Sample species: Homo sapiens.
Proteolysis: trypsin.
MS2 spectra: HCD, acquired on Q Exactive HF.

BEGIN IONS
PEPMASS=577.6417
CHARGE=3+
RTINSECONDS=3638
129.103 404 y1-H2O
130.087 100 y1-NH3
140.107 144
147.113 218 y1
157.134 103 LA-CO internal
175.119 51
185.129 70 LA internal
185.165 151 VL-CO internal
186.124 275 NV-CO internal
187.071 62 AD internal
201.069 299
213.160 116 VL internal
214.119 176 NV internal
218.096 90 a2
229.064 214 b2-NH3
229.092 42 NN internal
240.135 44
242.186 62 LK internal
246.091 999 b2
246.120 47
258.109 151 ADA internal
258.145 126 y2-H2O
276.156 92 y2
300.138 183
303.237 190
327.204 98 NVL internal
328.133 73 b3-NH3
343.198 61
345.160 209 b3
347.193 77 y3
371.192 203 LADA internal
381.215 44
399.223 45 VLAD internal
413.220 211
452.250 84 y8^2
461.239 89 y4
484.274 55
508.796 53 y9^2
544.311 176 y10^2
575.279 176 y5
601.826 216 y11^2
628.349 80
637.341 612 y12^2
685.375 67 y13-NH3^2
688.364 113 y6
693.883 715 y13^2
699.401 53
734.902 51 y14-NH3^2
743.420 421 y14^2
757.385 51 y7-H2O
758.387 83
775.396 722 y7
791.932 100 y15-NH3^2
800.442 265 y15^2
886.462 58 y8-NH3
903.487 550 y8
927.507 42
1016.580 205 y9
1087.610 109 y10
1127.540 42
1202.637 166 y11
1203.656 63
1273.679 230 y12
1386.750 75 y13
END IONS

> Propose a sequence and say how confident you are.
* MNVLADALKSINNAEK - very strong

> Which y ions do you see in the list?
y1, y2, y3, y4, y5, y6, y7, y8, y9, y10, y11, y12, y13, y14 and y15.